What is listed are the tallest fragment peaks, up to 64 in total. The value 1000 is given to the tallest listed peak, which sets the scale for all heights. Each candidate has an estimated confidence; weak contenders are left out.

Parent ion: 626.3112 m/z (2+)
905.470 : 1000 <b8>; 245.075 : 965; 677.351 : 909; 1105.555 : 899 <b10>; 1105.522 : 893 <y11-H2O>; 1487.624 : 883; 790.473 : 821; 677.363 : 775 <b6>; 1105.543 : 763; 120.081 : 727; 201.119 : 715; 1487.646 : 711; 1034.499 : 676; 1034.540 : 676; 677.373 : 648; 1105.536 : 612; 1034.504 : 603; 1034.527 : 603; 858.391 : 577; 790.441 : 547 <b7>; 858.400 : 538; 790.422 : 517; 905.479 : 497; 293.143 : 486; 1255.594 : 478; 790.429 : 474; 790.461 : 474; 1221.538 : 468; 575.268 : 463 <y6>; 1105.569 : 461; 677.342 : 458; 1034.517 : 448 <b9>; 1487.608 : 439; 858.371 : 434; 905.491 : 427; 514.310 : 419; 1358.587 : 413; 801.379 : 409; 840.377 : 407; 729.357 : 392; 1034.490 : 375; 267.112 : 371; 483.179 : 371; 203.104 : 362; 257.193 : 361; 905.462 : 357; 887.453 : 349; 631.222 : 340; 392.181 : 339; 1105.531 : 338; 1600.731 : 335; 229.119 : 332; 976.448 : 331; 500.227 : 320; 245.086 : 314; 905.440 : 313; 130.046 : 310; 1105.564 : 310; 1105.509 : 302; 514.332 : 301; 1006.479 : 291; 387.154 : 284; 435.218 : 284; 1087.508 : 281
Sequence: KNSIAYLDEAAG
P(correct): 90%
Elemental formula: C54H86N14O20
Matched intensity: 16%
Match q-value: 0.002
Species: Homo sapiens
Observed mass: 1250.608 Da
Residues whose order the peaks leave open: K1-Y6, A11-G12

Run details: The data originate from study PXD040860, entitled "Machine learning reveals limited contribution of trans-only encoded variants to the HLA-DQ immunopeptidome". Species sampled: Homo sapiens. Conditions of this sample: run type: fraction series; strain: IHW09004; material: HLA-homozygous B lymphoblastoid cells; medium: RPMI with 15% fetal bovine serum and sodium pyruvate; extract: HLA-DQ-bound peptides (SPVL3 antibody affinity eluate); fraction: RP-HPLC fraction 19. Note that the peptides were measured with no protease digestion. Measurements were performed with TripleTOF 5600 as the instrument.